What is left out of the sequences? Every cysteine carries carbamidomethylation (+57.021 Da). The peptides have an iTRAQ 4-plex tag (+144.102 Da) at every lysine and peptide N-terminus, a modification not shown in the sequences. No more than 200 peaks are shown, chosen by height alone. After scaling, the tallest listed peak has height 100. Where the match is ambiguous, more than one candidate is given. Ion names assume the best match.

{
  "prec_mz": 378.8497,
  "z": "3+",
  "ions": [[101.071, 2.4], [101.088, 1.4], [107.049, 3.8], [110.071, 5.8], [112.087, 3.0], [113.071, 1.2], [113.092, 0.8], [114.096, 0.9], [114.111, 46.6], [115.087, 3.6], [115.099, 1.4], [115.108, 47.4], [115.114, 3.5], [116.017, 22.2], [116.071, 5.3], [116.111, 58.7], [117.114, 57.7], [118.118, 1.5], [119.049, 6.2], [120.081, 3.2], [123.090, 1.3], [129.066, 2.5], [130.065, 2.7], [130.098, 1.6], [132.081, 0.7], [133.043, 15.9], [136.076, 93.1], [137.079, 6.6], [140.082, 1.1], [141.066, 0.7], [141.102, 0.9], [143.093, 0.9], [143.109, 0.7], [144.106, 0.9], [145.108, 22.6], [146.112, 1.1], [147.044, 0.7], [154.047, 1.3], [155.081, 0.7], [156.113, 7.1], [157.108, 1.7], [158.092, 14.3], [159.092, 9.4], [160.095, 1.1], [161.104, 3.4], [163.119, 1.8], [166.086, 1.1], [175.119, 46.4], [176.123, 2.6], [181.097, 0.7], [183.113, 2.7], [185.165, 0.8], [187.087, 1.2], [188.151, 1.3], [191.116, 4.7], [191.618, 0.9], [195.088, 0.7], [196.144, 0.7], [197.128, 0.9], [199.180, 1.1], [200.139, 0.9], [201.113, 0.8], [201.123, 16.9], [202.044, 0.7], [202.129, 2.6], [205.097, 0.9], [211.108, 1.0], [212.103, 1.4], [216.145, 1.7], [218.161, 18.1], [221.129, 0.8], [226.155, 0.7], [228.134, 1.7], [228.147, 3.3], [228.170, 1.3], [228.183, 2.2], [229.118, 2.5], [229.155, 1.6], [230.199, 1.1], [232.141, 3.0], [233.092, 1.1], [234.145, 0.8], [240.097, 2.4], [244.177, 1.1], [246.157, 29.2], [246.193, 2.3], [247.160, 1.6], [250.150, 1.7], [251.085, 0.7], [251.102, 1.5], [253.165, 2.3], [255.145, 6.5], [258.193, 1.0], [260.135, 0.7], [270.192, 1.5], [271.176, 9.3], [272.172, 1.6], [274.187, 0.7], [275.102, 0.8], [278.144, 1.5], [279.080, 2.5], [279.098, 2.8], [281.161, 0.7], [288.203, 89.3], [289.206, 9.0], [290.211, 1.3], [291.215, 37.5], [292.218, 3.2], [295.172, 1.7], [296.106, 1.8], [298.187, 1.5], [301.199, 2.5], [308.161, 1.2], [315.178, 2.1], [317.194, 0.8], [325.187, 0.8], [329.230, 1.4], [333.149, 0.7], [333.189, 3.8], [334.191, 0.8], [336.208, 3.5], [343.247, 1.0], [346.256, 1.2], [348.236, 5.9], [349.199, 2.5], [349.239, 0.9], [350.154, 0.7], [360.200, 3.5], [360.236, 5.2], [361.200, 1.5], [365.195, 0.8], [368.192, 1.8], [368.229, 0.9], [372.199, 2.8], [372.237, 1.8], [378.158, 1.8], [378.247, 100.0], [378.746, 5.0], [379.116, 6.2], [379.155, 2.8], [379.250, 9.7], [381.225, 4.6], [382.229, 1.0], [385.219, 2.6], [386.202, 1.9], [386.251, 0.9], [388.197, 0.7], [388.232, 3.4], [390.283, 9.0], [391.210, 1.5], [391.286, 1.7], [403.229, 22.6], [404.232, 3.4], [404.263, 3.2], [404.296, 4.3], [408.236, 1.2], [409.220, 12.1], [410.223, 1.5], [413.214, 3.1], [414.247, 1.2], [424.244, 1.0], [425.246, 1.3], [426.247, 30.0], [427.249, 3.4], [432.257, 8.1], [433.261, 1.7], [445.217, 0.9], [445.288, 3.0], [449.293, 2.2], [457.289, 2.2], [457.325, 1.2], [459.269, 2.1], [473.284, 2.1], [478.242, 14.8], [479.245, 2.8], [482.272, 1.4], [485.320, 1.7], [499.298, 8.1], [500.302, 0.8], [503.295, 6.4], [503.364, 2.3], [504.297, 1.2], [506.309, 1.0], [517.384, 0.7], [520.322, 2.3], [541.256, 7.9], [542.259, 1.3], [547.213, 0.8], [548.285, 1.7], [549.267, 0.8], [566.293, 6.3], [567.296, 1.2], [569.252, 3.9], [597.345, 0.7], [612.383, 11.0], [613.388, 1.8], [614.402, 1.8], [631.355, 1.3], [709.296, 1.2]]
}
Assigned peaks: 112.087 = Imm-R-NH3; 113.092 = Imm-R-NH3 M+1; 114.111 = reporter; 115.108 = reporter; 115.114 = reporter; 116.111 = reporter; 117.114 = reporter; 118.118 = reporter M+1; 133.043 = Imm-C(cam); 136.076 = Imm-Y; 137.079 = Imm-Y M+1; 145.108 = whole tag; 146.112 = whole tag M+1; 157.108 = y1-H2O; 158.092 = y1-NH3; 175.119 = y1; 176.123 = y1 M+1; 201.123 = internal DL-CO; 218.161 = a1; 229.118 = internal DL; 246.157 = b1; 247.160 = b1 M+1; 251.102 = internal YD-CO; 270.192 = y2-H2O; 271.176 = y2-NH3; 279.098 = internal YD; 288.203 = y2; 289.206 = y2 M+1; 290.211 = y2 M+2; 381.225 = a2; 382.229 = a2 M+1; 385.219 = y3-H2O; 386.202 = y3-NH3; 391.210 = b2-H2O; 403.229 = y3; 404.232 = y3 M+1; 409.220 = b2; 410.223 = b2 M+1; 541.256 = a3; 542.259 = a3 M+1; 548.285 = y4-H2O; 549.267 = y4-NH3; 566.293 = y4; 567.296 = y4 M+1; 569.252 = b3; 709.296 = y5-NH3
Peptide call: TYCYDLR, high
Modifications: only the fixed ones | Error: -2.2 ppm | Bonds covered: 6 of 6 | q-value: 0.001 | Source protein: Mitochondrial carrier homolog 2 (Mtch2, Q791V5) | Protein's organism: Mus musculus | Residues whose order the peaks leave open: none

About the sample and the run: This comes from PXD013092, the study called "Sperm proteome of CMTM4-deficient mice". Sample organism: Mus musculus. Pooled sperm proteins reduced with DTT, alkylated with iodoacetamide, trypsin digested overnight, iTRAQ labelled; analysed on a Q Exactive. Recorded for this sample: material: sperm; itraq mix: Cmtm4 knockout and wild type. Enzyme: trypsin. Instrument of acquisition: Q Exactive.